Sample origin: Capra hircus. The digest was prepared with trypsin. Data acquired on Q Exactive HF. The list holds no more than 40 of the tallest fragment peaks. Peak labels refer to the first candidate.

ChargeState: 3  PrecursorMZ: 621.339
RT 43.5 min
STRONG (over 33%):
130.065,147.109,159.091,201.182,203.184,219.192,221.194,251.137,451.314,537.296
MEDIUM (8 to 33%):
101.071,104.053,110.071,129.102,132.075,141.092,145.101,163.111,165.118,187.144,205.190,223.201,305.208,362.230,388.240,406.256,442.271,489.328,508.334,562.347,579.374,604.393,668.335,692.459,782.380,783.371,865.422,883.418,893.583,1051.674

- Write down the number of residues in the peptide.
  Residue count: 10.

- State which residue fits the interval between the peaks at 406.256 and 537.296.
  A gap of 131.040 fits methionine (M), residue mass 131.040.

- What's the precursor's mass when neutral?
  That works out to 1860.995 Da: (m/z − 1.00728) × 3.

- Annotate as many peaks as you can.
  101.071 imm Q; 104.053 imm M; 159.091 imm W; 305.208 tag ion; 406.256 b1; 451.314 y1; 537.296 b2; 562.347 y2-NH3; 579.374 y2; 668.335 b3; 692.459 y3; 782.380 b4; 865.422 b5-H2O; 883.418 b5

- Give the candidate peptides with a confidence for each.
  1) (itraq8)-TMMNTWTLQK(itraq8) [confident]